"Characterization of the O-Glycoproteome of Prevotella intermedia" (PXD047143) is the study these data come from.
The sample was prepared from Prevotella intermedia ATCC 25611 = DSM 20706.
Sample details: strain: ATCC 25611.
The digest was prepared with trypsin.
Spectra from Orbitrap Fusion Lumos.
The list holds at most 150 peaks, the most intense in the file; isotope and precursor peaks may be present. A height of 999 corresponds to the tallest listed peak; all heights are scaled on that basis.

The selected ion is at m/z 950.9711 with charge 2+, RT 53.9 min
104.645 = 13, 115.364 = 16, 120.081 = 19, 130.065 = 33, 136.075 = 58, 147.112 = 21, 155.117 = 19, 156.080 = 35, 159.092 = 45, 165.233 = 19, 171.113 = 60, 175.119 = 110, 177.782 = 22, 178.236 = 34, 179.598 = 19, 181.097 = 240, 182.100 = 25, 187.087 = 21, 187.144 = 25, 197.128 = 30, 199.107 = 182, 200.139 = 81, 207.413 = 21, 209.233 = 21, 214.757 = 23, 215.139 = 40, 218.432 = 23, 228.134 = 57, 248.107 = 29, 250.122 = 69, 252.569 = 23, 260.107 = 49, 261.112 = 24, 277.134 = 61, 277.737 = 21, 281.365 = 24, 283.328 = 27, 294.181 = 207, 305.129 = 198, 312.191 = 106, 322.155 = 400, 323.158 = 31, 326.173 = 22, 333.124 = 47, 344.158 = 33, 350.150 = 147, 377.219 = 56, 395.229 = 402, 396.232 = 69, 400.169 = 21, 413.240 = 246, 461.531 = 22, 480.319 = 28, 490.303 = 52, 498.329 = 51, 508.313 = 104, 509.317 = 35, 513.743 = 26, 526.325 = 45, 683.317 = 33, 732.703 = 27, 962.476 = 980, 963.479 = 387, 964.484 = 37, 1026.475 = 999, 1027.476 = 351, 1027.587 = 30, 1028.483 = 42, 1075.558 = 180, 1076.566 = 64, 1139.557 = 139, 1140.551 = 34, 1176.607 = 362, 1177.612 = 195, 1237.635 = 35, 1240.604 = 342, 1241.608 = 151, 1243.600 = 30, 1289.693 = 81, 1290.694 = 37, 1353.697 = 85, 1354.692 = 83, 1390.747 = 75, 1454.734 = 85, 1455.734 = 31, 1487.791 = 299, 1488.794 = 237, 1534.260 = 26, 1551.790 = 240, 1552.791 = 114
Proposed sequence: WYPTITIPVM(+15.99)VYMDR
Posterior probability: 95%
Elemental formula: C89H133N19O23S2; Monoisotopic mass: 1899.9263 Da; Error: +0.7 ppm; Share of listed intensity explained: 72%; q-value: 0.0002; Precursor neutral mass: 1899.928 Da; Residues the ladder does not order: W1-Y2, P8-M10, V11-D14
Peaks accounted for: 175.119 (y1 +R); 683.317 (y5); 1026.475 (y8 +PVM(+15.99)); 513.743 (y8++); 1139.557 (y9 +I); 1240.604 (y10 +T); 1353.697 (y11 +I); 1454.734 (y12 +T); 1551.790 (y13 +P); 350.150 (b2 +WY); 962.476 (y8-CH4SO); 1075.558 (y9-CH4SO); 1176.607 (y10-CH4SO); 1289.693 (y11-CH4SO); 1390.747 (y12-CH4SO); 1487.791 (y13-CH4SO); 322.155 (a2); 294.181 (int PTI-H2O); 312.191 (int PTI); 413.240 (int PTIT); 526.325 (int PTITI); 136.075 (immonium Y); 159.092 (immonium W); 323.158 (a2 iso1); 963.479 (y8-CH4SO iso1); 964.484 (y8-CH4SO iso2); 1027.476 (y8 iso1); 1028.483 (y8 iso2); 1076.566 (y9-CH4SO iso1); 1140.551 (y9 iso1); 1177.612 (y10-CH4SO iso1); 1241.608 (y10 iso1); 1290.694 (y11-CH4SO iso1); 1354.692 (y11 iso1); 1455.734 (y12 iso1); 1488.794 (y13-CH4SO iso1); 1552.791 (y13 iso1)